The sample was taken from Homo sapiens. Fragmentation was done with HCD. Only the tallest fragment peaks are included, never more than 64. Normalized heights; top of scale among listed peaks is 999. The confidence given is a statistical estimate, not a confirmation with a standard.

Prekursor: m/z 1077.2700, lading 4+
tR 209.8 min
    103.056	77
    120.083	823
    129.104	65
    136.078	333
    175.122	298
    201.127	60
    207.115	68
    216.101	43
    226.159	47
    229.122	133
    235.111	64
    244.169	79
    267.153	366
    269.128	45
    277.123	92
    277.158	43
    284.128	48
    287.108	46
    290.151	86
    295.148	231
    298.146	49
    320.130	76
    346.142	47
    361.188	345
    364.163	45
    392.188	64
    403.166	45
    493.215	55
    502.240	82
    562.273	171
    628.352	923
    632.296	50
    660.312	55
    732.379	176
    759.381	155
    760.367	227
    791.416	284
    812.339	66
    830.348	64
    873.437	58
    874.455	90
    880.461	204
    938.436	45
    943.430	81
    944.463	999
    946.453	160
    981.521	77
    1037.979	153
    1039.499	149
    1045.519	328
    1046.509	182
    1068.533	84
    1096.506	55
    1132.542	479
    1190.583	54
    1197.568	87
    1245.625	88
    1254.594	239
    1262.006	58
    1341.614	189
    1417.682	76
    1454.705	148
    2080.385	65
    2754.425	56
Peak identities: {"y1": 175.122, "y2": 290.151, "y3": 361.188, "y6": 628.352, "y7": 791.416, "y8": 938.436, "y9": 1039.499, "y11": 1197.568, "y12": 1254.594, "y13": 1341.614, "y14": 1454.705, "b4^2": 235.111, "y4-NH3^2": 229.122, "y8-CH4SO": 874.455, "y10-NH3^2": 562.273, "b24-H2O^2": 1417.682, "int. SI": 201.127, "int. NT": 216.101, "int. LY": 277.158, "int. DLY": 392.188, "immonium F": 120.083, "immonium Y": 136.078}
Peptide: HETTFNSIMKC[Carbamidomethyl]DVDIRKDLYANTVLSGGTTM[Oxidation]YPGIADR
ID confidence: 90%
Modifications: carbamidomethylation on C11 and oxidation on M31; Elemental formula: C184H293N51O62S3; Error: +0.1 ppm; Backbone bonds with an ion: 12 of 37; Observed mass: 4305.051 Da; Order not fixed by the main ion series: H1-T4, F5-V24, G28-T29, P33-I35